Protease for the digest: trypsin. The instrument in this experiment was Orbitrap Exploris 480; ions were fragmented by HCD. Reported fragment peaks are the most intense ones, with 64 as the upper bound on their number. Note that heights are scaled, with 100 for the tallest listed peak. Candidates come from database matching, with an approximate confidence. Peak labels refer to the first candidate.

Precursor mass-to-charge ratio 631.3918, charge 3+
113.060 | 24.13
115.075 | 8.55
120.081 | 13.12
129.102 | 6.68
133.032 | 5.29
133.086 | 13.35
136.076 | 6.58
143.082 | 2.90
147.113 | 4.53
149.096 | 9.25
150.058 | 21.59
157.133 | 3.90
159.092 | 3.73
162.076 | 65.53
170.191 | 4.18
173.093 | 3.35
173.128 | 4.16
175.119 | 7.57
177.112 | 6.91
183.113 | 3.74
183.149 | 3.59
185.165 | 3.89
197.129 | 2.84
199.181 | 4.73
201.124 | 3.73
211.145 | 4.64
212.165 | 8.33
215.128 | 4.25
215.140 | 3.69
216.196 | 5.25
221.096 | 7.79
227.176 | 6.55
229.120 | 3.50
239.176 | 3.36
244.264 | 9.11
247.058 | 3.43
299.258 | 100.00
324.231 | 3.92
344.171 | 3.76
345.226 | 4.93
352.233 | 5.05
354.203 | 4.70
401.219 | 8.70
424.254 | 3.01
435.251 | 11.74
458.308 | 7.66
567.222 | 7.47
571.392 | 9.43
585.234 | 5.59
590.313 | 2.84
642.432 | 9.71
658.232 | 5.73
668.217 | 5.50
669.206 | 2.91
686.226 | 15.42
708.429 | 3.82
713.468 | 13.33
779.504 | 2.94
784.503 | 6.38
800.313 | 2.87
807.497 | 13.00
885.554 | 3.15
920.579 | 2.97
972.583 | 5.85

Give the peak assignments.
[(175.119, "y(1)+"), (197.129, "b(2)+"), (345.226, "y(3)+"), (458.308, "y(4)+"), (571.392, "y(5)+"), (642.432, "y(6)+"), (708.429, "b(7)+"), (713.468, "y(7)+"), (779.504, "a(8)+"), (784.503, "y(8)+"), (807.497, "b(8)+"), (885.554, "y(9)+"), (920.579, "b(9)+"), (972.583, "y(10)+")]

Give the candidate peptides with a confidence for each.
VPILLDGVISTAAALIAVR
Confidence: 99%
Alternatives: none

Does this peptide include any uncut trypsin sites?
No missed cleavages.

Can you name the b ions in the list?
b2, b7, b8 and b9.

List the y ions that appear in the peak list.
y1, y3, y4, y5, y6, y7, y8, y9 and y10.

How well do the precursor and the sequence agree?
m/z calculated: 631.3908. Resulting error: +1.6 ppm.